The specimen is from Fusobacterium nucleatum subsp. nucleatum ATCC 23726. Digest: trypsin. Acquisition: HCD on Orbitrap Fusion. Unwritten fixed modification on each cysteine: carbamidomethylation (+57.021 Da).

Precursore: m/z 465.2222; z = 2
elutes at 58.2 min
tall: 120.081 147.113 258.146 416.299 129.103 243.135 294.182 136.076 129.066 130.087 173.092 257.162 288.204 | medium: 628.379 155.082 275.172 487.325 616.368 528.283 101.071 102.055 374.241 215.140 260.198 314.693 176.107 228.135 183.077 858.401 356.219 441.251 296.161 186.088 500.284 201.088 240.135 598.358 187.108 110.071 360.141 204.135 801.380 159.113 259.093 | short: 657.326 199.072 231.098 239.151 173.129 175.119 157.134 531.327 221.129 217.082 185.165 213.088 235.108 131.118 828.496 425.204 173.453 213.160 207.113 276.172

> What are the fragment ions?
147.113 = y1 +K; 294.182 = y2 +F; 441.251 = y3 +F; 528.283 = y4 +S; 657.326 = y5 +E; 801.380 = y7 +GS; 858.401 = y8 +G; 129.066 = b2 +AG; 186.088 = b3 +G; 129.103 = y1-H2O; 130.087 = y1-NH3; 276.172 = y2-H2O; 101.071 = a2; 102.055 = imm. E; 120.081 = imm. F

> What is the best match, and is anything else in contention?
AGGSESFFK
Assignment confidence: 99%
Further peaks fit a co-eluting peptide: VSLPDIRK (2+, m/z 464.29): 187.108 = b2; 416.299 = y3; 531.327 = y4; 628.379 = y5; 828.496 = y7